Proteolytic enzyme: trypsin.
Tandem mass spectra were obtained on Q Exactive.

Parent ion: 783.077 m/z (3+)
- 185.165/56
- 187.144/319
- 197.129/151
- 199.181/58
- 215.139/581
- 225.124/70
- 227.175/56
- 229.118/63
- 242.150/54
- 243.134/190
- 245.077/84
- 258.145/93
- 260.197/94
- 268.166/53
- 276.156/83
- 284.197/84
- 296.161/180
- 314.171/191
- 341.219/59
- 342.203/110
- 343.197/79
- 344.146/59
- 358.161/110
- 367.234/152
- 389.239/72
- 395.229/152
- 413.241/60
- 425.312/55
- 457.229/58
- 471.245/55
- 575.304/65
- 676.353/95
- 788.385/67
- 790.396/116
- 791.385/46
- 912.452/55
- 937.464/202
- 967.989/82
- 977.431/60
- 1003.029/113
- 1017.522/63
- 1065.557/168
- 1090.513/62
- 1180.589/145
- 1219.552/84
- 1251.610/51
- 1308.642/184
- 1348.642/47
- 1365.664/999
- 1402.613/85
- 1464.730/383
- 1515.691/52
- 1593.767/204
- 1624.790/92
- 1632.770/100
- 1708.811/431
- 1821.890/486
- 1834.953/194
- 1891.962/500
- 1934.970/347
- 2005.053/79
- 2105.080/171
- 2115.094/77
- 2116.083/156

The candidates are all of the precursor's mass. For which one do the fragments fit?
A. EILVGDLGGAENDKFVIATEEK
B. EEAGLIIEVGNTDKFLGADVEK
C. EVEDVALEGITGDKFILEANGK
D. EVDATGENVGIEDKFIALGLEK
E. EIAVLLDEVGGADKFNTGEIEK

E. How many b and y ions match? 4 for A, 1 for B, 2 for C, 4 for D and 22 for E.

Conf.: near certain
Peak identities: 199.181 int(LL-CO), 215.139 a2, 225.124 b2-H2O, 227.175 int(LL), 229.118 int(LD), 243.134 b2, 245.077 int(DE), 258.145 y2-H2O, 276.156 y2, 284.197 int(IAV), 296.161 b3-H2O, 314.171 b3, 342.203 int(LLD), 344.146 int(DEV), 358.161 int(LDE), 389.239 y3, 395.229 b4-H2O, 413.241 b4, 457.229 int(LDEV), 471.245 int(LLDE), 575.304 y5, 676.353 y6, 788.385 y15-H2O²⁺, 790.396 y7, 937.464 y8, 967.989 y18²⁺, 1017.522 y19²⁺, 1065.557 y9, 1180.589 y10, 1251.610 y11, 1308.642 y12, 1348.642 y13-NH3, 1365.664 y13, 1464.730 y14, 1593.767 y15, 1708.811 y16, 1821.890 y17, 1934.970 y18, 2105.080 y20